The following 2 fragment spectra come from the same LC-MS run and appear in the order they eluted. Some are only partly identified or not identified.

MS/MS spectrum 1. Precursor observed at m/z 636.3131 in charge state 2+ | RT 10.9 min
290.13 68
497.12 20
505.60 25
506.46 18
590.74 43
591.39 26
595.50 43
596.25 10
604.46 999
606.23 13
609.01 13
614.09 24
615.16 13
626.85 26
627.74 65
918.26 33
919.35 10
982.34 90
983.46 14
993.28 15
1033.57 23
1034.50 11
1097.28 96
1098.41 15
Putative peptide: YGYIHYVSNR - possible, 40% / another sequence or form - possible, 60%
Peaks accounted for: 497.12: b4 | 1033.57: y8-H2O | 1097.28: b9 | 1098.41: b9 iso1

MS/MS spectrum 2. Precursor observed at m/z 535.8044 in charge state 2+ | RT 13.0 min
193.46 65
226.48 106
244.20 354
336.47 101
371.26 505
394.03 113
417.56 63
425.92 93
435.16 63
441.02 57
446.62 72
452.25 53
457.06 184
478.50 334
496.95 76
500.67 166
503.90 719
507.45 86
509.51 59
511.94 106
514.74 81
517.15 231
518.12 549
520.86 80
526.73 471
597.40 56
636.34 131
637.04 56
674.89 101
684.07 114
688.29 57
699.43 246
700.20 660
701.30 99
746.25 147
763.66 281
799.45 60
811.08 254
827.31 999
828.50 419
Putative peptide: unidentified

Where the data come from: The sample is from Trichococcus patagoniensis. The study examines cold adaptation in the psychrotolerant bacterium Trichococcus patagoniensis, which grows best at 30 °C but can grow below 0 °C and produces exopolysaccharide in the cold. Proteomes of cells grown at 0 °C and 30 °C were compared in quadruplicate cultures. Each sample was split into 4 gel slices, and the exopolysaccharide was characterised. Sample details: strain: DSM 18806T; material: cells; treatment: growth at 30 °C; extract: French press lysate, in-gel tryptic digest; fraction: gel slice b. The protein sample was treated with trypsin for digestion. Fragmentation was carried out by CID, with LTQ Orbitrap as the instrument. Expect fragment mass errors of up to 0.5 m/z.